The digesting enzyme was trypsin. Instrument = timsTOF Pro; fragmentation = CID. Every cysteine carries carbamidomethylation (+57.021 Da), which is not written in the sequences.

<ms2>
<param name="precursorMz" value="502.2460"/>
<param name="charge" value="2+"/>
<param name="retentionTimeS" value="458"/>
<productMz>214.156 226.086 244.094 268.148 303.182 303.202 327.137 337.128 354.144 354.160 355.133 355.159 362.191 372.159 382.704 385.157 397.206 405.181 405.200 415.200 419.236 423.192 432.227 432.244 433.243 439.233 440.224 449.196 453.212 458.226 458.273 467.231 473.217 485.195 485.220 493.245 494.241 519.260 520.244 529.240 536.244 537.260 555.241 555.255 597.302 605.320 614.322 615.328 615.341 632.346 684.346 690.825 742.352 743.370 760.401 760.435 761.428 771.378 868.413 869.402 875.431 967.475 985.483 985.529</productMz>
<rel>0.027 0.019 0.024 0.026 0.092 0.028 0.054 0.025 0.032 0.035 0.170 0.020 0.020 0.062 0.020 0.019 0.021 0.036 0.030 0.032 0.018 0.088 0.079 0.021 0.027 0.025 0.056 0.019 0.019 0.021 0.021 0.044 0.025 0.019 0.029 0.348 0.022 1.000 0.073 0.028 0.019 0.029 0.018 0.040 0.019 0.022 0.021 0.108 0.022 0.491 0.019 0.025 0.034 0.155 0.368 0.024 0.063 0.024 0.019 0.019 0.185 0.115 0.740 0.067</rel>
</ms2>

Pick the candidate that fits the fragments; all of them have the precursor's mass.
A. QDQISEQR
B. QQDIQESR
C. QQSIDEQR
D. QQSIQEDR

The answer is A, QDQISEQR. Matching b and y ions: 7 for A, 3 for B, 3 for C and 1 for D.

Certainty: near certain, 99%
Marked peaks: b_2-H2O at 226.086; b_2 at 244.094; y_2 at 303.182; b_3-H2O at 354.144; b_3-NH3 at 355.133; b_3 at 372.159; y_3-NH3 at 415.200; y_3 at 432.227; b_4-H2O at 467.231; p-H2O^2+ at 493.245; y_4 at 519.260; y_5 at 632.346; y_6 at 760.401; y_7 at 875.431